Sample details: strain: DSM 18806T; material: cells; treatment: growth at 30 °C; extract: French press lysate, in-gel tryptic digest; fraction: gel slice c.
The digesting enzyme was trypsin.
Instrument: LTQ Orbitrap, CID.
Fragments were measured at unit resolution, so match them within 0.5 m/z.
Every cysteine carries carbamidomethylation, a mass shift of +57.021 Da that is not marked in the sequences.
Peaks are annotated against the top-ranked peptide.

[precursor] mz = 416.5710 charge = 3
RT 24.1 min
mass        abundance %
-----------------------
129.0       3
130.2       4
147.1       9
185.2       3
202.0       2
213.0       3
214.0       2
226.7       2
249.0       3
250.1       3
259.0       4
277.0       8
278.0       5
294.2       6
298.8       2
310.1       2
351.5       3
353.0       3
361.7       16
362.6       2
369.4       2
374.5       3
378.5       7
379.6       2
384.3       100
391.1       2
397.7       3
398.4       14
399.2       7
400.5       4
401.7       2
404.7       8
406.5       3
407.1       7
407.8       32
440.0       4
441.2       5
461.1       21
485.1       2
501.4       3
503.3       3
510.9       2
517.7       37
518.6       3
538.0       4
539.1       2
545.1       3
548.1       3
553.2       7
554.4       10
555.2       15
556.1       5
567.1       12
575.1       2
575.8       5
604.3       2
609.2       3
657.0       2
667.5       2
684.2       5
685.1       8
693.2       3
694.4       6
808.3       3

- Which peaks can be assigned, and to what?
  147.1: y(1) | 384.3: b(8)++ | 404.7: y(7)++ | 461.1: y(8)++ | 517.7: y(9)++ | 567.1: y(10)++ | 609.2: y(5) | 808.3: y(7)

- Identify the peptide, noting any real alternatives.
  GGVILAKEEFGK, probability 0.99

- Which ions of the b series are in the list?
  b8.

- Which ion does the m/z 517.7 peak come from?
  That's y(9)++ at m/z 517.7, in other words the last 9 residues (ILAKEEFGK), charge 2+.